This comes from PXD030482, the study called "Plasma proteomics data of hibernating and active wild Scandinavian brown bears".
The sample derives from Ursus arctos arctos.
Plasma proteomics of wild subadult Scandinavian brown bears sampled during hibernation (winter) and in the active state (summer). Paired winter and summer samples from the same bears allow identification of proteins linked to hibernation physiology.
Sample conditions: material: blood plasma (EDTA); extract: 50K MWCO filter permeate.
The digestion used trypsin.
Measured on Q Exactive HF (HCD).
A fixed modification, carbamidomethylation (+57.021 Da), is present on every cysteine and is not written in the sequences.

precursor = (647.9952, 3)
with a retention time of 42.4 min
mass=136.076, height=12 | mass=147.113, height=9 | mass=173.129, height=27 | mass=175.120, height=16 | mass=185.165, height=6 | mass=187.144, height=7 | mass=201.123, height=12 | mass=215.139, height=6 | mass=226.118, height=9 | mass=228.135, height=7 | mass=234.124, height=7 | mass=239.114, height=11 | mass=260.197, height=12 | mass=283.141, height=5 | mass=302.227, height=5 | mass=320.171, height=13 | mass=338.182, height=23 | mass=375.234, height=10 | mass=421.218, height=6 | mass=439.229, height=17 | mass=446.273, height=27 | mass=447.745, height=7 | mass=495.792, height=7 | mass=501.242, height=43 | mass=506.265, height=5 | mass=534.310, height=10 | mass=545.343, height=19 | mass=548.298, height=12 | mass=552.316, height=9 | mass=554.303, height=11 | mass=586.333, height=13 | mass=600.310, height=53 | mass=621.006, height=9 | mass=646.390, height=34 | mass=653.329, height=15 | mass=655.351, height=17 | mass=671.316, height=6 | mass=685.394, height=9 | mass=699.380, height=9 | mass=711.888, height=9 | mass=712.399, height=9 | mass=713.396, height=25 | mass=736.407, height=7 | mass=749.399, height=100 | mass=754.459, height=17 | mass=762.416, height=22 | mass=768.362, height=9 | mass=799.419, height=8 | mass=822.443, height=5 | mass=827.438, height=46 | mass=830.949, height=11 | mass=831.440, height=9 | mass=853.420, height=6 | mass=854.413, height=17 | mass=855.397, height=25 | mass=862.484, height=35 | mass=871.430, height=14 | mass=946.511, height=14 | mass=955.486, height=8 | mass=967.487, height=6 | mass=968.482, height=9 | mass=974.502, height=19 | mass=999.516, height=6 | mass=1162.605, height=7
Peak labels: [(147.113, "y(1) +K"), (260.197, "y(2) +L"), (506.265, "y(4) +MD"), (653.329, "y(5) +F"), (768.362, "y(6) +N(deam)"), (855.397, "y(7) +S"), (968.482, "y(8) +L"), (501.242, "b(5)"), (600.310, "b(6) +V"), (713.396, "b(7) +I"), (827.438, "b(8) +N"), (974.502, "b(9) +F"), (946.511, "a(9)")]
Candidate sequences:
* RAGTDVINFLSN(deam)FMDLK | high, 99%
Molecular formula: C86H136N22O27S
Error: -1.5 ppm
Share of listed intensity explained: 29%
Cleavages seen: 11 of 16
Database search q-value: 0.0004
Residues the ladder does not order: R1-D5, M14-D15